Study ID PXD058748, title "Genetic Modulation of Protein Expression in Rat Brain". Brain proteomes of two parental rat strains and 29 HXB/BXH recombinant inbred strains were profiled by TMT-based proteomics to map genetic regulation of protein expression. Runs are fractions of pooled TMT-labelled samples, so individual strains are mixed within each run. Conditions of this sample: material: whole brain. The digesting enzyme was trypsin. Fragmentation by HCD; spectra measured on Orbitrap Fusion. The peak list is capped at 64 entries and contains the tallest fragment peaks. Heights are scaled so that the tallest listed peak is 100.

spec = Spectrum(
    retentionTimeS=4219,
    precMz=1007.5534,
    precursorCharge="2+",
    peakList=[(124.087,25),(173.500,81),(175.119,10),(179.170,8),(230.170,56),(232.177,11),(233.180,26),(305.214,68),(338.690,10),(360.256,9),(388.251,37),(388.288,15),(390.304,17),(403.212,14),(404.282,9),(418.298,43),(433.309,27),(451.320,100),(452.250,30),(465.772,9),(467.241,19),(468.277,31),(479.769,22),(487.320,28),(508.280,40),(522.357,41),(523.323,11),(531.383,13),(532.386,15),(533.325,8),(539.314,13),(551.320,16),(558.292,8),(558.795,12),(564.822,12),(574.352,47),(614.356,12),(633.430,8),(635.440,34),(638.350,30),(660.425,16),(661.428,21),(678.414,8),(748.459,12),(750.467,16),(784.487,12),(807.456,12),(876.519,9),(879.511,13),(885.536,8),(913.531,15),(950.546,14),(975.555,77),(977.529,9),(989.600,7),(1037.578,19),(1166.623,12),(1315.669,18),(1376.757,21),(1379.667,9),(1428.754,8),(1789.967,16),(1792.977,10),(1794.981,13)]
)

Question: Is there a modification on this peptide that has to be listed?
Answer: The answer is yes: a TMTpro tag on the N-terminus, oxidation on M1 and a TMTpro tag on K13.

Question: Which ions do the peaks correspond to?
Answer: {"305.214": "intact tag", "433.309": "y1-18", "451.320": "y1", "452.250": "b1", "487.320": "b2-64", "522.357": "y2", "523.323": "a2", "551.320": "b2", "574.352": "b3-64", "635.440": "y3", "638.350": "b3", "750.467": "y4", "784.487": "b5-64", "879.511": "y5", "913.531": "b6-64", "950.546": "y6", "975.555": "parent-64^2", "977.529": "b6", "1037.578": "y7", "1166.623": "y8", "1315.669": "b10-64", "1376.757": "y10", "1379.667": "b10", "1428.754": "b11-64"}

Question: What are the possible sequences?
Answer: {"[+304.2071]-M[+15.9949]VSPIESAEDLAK[+304.2071]": "99%"}

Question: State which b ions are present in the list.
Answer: b1, b2, b3, b6 and b10.

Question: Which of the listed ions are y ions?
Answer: y1, y2, y3, y4, y5, y6, y7, y8 and y10.

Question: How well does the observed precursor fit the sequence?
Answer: Using the theoretical m/z of 1007.5547, one obtains an error of -1.3 ppm.